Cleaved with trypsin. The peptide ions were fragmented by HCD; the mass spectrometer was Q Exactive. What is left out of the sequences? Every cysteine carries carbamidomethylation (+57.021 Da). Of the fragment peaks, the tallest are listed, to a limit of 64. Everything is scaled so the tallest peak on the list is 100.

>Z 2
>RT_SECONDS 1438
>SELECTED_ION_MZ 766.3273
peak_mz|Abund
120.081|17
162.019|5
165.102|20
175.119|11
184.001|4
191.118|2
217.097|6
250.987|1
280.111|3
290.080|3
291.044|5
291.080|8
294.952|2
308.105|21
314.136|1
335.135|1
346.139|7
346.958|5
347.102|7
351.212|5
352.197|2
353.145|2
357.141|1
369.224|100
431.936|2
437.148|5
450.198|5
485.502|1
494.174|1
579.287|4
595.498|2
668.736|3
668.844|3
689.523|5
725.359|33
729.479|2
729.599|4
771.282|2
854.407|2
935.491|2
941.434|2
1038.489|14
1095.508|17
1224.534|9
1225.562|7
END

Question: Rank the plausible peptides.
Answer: FCEGPSEPSGDPPR
Reliability: 0.99
Other candidates: n/a

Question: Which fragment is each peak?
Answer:
m/z 120.08: Imm-F
m/z 175.12: y1
m/z 280.11: a2
m/z 290.08: internal CE
m/z 308.11: b2
m/z 314.14: internal PSE
m/z 347.10: internal CEG
m/z 351.21: y3-H2O
m/z 352.20: y3-NH3
m/z 357.14: internal PSGD
m/z 369.22: y3
m/z 437.15: b3
m/z 494.17: b4
m/z 725.36: y7
m/z 854.41: y8
m/z 941.43: y9
m/z 1038.49: y10
m/z 1095.51: y11
m/z 1224.53: y12

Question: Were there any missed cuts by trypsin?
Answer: No missed cleavages.

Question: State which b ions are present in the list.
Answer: b2, b3 and b4.

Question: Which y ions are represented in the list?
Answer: y1, y3, y7, y8, y9, y10, y11 and y12.

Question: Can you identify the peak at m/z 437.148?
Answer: The peak at m/z 437.148 is the ion b3, which here means the first 3 residues (FCE), charge 1+.